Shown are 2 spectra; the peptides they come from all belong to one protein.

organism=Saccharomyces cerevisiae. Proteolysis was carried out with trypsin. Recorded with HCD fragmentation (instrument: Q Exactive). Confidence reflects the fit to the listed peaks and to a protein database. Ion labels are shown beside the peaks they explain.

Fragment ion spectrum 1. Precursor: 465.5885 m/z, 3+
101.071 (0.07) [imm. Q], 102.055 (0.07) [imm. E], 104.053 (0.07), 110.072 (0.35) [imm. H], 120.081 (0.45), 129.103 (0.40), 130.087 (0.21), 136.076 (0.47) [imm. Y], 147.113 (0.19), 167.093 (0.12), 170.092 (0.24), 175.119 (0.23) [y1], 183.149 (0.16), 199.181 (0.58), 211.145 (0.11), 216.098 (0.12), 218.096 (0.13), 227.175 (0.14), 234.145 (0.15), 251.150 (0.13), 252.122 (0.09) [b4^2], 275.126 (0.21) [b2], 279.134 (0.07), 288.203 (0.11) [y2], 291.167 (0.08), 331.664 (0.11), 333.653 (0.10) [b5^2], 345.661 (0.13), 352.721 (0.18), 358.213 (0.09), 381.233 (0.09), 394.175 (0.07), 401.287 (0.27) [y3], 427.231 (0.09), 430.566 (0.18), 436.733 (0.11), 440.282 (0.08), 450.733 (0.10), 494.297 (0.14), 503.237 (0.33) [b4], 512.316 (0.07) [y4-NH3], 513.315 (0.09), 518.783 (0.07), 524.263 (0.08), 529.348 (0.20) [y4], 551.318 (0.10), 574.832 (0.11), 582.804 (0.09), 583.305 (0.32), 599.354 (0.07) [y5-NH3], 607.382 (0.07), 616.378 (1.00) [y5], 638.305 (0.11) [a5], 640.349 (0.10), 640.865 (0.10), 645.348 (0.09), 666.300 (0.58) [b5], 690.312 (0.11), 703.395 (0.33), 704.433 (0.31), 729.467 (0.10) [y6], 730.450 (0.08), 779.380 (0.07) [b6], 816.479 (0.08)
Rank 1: HHVEYISQLLR
P(correct): 99%

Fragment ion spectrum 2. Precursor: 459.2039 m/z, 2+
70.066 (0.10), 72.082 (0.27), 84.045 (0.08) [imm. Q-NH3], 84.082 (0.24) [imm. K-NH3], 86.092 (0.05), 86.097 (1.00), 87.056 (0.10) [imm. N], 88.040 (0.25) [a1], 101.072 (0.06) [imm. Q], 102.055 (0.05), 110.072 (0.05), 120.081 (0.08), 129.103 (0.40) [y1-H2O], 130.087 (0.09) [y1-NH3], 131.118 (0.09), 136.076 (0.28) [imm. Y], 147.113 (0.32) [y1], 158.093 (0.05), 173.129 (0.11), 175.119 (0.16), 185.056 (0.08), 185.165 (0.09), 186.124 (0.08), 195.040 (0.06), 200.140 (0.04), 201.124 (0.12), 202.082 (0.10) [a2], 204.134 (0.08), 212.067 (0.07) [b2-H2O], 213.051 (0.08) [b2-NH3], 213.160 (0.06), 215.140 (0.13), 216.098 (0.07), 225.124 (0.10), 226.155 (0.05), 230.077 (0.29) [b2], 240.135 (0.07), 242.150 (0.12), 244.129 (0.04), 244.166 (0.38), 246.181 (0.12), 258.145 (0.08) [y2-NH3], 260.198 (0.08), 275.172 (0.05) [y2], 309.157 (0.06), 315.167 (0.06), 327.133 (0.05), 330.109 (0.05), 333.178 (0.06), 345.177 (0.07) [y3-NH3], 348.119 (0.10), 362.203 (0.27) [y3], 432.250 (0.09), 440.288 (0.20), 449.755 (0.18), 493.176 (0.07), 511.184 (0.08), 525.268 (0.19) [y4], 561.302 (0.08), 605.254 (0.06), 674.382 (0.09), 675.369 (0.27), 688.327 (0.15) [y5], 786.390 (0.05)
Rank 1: DNYYSQK
P(correct): 99%

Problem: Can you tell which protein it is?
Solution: ATP-dependent RNA helicase DBP10 (DBP10, Q12389).

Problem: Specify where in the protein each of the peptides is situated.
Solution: HHVEYISQLLR (443-453), DNYYSQK (934-940).

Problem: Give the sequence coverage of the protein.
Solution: The covered part amounts to 18 of 995 residues (2%).